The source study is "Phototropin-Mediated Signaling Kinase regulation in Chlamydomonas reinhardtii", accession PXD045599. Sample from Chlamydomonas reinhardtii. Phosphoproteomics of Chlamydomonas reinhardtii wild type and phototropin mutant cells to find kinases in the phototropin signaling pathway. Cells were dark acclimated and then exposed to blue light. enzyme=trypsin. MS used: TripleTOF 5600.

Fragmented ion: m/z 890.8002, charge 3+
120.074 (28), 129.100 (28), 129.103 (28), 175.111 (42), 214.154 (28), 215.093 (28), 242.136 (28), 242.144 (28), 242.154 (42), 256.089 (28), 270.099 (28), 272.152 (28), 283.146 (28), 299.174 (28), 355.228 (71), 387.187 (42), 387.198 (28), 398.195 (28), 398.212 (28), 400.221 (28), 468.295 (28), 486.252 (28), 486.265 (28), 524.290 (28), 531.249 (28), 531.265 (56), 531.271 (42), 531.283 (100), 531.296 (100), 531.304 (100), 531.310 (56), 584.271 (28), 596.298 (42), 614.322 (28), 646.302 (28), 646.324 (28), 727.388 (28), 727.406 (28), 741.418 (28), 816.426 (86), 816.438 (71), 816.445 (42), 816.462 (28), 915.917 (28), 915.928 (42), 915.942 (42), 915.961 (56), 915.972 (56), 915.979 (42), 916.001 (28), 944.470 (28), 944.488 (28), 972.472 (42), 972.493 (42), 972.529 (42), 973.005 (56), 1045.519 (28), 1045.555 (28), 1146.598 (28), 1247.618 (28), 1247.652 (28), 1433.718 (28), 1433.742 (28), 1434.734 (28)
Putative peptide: VDTGLQILPGDKGETTTQGLDGLADR
Reliability: probable, 90%
PTMs: none; Backbone bonds with an ion: 11 of 25; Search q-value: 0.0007; Protein match: Fructose-bisphosphate aldolase (CHLRE_01g006950v5, A8JCY4); Species: Chlamydomonas reinhardtii; Order not shown by the fragments: V1-L5, P9-K12, G13-E14, G19-L20, G22-R26
Ions assigned:
120.074 28 unknown
129.100 28 unknown
129.103 28 unknown
175.111 42 unknown
214.154 28 unknown
215.093 28 unknown
242.136 28 unknown
242.144 28 unknown
242.154 42 internal-GLA
256.089 28 unknown
270.099 28 unknown
272.152 28 unknown
283.146 28 unknown
299.174 28 internal-GLQ
355.228 71 unknown
387.187 42 internal-DTGL
387.198 28 unknown
398.195 28 unknown
398.212 28 unknown
400.221 28 internal-TGLQ
468.295 28 unknown
486.252 28 b5
486.265 28 unknown
524.290 28 unknown
531.249 28 unknown
531.265 56 unknown
531.271 42 unknown
531.283 100 y5
531.296 100 unknown
531.304 100 unknown
531.310 56 unknown
584.271 28 internal-PGDKGE
596.298 42 b6-H2O
614.322 28 b6
646.302 28 unknown
646.324 28 y6
727.388 28 unknown
727.406 28 b7
741.418 28 unknown
816.426 86 y8
816.438 71 unknown
816.445 42 unknown
816.462 28 unknown
915.917 28 unknown
915.928 42 unknown
915.942 42 y18++
915.961 56 unknown
915.972 56 unknown
915.979 42 unknown
916.001 28 unknown
944.470 28 unknown
944.488 28 y9
972.472 42 unknown
972.493 42 y19++
972.529 42 unknown
973.005 56 unknown
1045.519 28 y10
1045.555 28 unknown
1146.598 28 b23-H2O++
1247.618 28 y12
1247.652 28 unknown
1433.718 28 y14
1433.742 28 unknown
1434.734 28 y14 M+1